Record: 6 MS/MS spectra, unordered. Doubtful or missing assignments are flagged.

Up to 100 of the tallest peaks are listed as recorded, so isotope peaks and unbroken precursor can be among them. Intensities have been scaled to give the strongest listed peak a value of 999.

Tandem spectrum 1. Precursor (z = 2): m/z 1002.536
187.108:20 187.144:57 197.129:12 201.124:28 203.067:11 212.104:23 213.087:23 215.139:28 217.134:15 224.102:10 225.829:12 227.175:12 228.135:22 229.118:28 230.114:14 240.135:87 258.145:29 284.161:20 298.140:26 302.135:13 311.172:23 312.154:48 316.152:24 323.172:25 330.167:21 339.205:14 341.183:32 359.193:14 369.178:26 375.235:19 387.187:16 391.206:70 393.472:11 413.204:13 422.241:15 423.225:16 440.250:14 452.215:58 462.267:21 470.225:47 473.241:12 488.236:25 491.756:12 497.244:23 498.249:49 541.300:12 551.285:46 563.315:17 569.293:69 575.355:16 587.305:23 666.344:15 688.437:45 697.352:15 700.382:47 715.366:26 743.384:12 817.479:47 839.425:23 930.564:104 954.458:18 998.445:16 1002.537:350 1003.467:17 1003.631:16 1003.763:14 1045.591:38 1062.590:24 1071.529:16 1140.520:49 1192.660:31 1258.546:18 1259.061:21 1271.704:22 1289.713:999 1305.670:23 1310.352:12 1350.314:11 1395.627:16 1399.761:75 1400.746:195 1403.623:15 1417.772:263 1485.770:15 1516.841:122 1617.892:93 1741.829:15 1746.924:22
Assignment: GTVETVQPFDIELLSSLR, probability 0.99
Identified fragments:
  201.124 int TV
  227.175 int LL
  228.135 int VQ
  229.118 int VE
  240.135 b3-18
  258.145 b3
  312.154 int TVE-18
  330.167 int TVE
  359.193 a4
  369.178 b4-18
  375.235 y3
  387.187 b4
  462.267 y4
  470.225 b5-18
  473.241 int PFDI
  488.236 b5
  569.293 b6-18
  575.355 y5
  587.305 b6
  688.437 y6
  697.352 b7-18
  700.382 y12-18^2+
  715.366 b7
  817.479 y7
  930.564 y8
  1002.537 parent^2+
  1045.591 y9
  1192.660 y10
  1271.704 y11-18
  1289.713 y11
  1399.761 y12-18
  1400.746 y12-17
  1417.772 y12
  1516.841 y13
  1617.892 y14
  1746.924 y15

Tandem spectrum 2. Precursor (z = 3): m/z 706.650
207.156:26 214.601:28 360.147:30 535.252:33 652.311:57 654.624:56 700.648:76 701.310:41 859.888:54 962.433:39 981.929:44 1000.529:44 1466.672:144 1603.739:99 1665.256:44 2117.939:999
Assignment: GVNEDHYTGGGSSNNNRPSR, probability 0.60
Identified fragments:
  652.311 y13^2+
  654.624 y18^3+
  700.648 parent-18^3+
  859.888 y16^2+
  1466.672 y14
  1603.739 y15
  2117.939 parent

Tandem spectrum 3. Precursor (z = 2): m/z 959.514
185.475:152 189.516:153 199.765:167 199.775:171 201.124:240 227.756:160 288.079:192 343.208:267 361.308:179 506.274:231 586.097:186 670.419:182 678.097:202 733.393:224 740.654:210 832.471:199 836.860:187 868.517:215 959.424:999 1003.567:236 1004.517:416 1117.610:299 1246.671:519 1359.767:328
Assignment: ISSGDVLETLNLVDMIAK, probability 0.60
Identified fragments:
  201.124 b2
  1117.610 y10
  1246.671 y11
  1359.767 y12

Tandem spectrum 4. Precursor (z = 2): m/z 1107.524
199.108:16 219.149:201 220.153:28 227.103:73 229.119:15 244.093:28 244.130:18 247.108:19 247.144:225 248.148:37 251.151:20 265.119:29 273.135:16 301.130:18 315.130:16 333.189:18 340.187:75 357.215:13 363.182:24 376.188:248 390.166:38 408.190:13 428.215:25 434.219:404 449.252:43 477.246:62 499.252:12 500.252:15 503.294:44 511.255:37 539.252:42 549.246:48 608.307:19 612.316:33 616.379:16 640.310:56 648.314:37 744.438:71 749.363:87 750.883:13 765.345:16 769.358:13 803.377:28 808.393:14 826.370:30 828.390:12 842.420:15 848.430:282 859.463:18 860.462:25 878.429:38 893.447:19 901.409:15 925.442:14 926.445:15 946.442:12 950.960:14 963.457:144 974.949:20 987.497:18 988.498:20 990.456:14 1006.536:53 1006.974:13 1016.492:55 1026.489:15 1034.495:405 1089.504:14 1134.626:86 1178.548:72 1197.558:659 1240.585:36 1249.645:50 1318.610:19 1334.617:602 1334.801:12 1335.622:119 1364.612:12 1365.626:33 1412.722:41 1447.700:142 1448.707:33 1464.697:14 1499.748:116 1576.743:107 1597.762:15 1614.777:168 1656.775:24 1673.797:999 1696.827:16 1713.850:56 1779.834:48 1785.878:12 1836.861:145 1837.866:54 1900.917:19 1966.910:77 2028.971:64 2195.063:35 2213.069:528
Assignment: ESLYQETNKSKEDESPTTK, probability 0.60
Identified fragments:
  974.949 b17-18^2+
  1016.492 y9-18
  1034.495 y9
  1249.645 y11
  1447.700 y13-17
  1448.707 y13-17 M+1
  1464.697 y13
  1576.743 y14-17
  1966.910 b17

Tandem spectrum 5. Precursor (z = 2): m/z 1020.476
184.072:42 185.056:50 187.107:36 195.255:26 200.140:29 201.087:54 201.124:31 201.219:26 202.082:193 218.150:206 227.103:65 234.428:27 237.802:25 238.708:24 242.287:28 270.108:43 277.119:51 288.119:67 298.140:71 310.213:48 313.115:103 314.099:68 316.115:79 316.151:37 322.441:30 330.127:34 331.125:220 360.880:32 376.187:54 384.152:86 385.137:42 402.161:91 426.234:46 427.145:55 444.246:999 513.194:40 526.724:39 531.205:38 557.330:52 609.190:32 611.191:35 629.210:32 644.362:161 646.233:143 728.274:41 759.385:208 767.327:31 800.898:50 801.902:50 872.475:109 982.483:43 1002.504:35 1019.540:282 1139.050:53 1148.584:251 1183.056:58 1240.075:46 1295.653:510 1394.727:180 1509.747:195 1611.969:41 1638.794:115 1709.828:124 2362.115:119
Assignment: NSEAEDVFEFLDSLPEAK, probability 0.99
Identified fragments:
  184.072 b2-18
  185.056 b2-17
  200.140 y2-18
  201.087 int EA
  201.124 y2-17
  202.082 b2
  218.150 y2
  227.103 int PE
  270.108 int SEA-18
  277.119 int FE
  288.119 int SEA
  298.140 int PEA
  313.115 b3-18
  314.099 b3-17
  316.115 int AED
  316.151 int LDS
  330.127 int EAE
  331.125 b3
  376.187 int VFE
  384.152 b4-18
  385.137 b4-17
  402.161 b4
  426.234 y4-18
  444.246 y4
  513.194 b5-18
  531.205 b5
  557.330 y5
  629.210 b6-17
  644.362 y6
  646.233 b6
  728.274 b7-17
  759.385 y7
  872.475 y8
  1148.584 y10
  1295.653 y11
  1394.727 y12
  1509.747 y13
  1638.794 y14
  1709.828 y15

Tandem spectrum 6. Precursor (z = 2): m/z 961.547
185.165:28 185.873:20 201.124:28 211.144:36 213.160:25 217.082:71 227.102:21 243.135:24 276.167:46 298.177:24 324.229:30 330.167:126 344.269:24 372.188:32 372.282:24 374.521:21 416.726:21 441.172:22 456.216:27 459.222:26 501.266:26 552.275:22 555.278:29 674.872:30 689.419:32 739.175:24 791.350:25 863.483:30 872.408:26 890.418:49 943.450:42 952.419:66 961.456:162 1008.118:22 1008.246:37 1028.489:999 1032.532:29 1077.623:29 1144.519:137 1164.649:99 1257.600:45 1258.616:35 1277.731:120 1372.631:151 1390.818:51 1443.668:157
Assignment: YASPLILSTLSSSIGVVSK, probability 0.90
Identified fragments:
  689.419 y7
  863.483 y9
  1077.623 y11
  1164.649 y12
  1277.731 y13
  1390.818 y14

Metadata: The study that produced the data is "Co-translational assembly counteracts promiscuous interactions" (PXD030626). The sample under study is from Saccharomyces cerevisiae. The sample was digested using trypsin. The instrument used was Orbitrap Fusion Lumos. Note that fragments of known charge are reported as if singly charged.